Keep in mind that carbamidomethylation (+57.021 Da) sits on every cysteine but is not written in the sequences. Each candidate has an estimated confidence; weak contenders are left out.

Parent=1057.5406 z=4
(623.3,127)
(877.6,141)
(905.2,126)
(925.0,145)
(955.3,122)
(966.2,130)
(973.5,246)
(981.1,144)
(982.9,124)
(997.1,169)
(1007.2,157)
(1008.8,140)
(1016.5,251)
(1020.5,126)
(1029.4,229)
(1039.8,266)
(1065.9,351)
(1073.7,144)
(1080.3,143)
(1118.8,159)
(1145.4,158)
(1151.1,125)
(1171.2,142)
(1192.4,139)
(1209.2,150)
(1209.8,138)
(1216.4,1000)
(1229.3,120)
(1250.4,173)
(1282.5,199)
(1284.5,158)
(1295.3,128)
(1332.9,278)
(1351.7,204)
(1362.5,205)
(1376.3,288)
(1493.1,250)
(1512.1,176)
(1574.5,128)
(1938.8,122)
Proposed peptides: {"KYSVWIGGSILASLSTFQQMWITKQEYDEAGPSIVHR via the M+1 peak": "75%"}
Observed mass: 4226.133 Da (M+1 peak)
Explained peaks: {"y21++": 1282.5, "y22++": 1332.9, "y23++": 1376.3, "y26++": 1512.1, "y33+++": 1250.4, "b21++": 1192.4, "b36+++": 1351.7, "b10-H2O+": 1073.7}

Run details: For digestion, trypsin was used. The data were collected using CID fragmentation. The fragment scans are low resolution (about ±0.5 m/z).